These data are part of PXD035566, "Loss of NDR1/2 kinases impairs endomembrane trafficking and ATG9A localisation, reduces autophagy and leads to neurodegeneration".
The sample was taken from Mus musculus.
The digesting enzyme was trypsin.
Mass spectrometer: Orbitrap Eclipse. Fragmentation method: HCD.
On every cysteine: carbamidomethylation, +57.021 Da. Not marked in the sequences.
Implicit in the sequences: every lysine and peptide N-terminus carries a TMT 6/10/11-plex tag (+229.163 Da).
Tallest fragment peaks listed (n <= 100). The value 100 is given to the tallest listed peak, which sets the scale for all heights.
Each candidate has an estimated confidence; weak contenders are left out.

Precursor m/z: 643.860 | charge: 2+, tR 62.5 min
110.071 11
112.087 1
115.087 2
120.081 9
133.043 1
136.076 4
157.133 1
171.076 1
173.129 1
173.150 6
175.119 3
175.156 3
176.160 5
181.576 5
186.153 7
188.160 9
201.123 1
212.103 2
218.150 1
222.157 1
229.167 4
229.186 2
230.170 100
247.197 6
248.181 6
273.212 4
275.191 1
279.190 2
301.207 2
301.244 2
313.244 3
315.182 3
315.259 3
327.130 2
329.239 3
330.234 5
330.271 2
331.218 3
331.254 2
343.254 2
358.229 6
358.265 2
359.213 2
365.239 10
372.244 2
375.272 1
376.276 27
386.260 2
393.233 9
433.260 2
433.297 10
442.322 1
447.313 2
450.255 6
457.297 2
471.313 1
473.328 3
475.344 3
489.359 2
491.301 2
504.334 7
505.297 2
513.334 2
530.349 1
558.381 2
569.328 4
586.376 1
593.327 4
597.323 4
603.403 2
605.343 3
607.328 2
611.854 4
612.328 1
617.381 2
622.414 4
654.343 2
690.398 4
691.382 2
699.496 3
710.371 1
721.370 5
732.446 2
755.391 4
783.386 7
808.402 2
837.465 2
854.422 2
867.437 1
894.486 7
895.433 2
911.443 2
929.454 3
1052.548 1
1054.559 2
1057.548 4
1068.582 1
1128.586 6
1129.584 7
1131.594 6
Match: YGFGEAGK (high)
Modified residues: only the fixed ones; Molecular formula: C54[13C]8H93N11[15N]2O16; Theoretical neutral mass: 1285.7072 Da; Share of listed intensity explained: 49%; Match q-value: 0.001; Order not fixed by the main ion series: none
Marked peaks: {"y1": 376.276, "y2": 433.297, "y3": 504.334, "y5": 690.398, "y6": 837.465, "y7": 894.486, "b1": 393.233, "b2": 450.255, "b3": 597.323, "b4": 654.343, "b5": 783.386, "b6": 854.422, "b7": 911.443, "y1-H2O": 358.265, "a1": 365.239, "a3": 569.328, "a5": 755.391, "F immonium": 120.081, "Y immonium": 136.076, "tag ion": 230.170}